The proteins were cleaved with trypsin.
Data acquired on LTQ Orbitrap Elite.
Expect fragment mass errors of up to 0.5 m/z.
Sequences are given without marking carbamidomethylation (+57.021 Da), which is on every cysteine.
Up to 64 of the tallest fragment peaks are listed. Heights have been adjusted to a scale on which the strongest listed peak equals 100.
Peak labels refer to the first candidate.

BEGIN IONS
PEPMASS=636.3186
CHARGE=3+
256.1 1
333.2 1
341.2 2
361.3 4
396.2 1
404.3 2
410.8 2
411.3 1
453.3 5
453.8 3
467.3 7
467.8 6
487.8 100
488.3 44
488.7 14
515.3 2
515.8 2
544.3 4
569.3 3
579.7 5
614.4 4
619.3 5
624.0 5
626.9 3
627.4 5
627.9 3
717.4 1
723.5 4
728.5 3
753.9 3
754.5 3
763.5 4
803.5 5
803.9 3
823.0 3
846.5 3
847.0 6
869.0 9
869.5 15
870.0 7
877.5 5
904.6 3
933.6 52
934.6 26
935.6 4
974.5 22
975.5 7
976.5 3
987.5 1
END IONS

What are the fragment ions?
y2 at 361.3, y5 at 763.5, y7 at 877.5, y8 at 974.5, y8(2+) at 487.8, y13(2+) at 753.9, y15(2+) at 869.0, y16(2+) at 904.6, b5 at 515.3, b7 at 723.5, b9 at 933.6, b9(2+) at 467.3, b9 isotope at 934.6, y8 isotope at 975.5

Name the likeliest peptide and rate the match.
VAMVNHAPLPGGECLWR
Conf.: confident

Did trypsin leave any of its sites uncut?
Zero.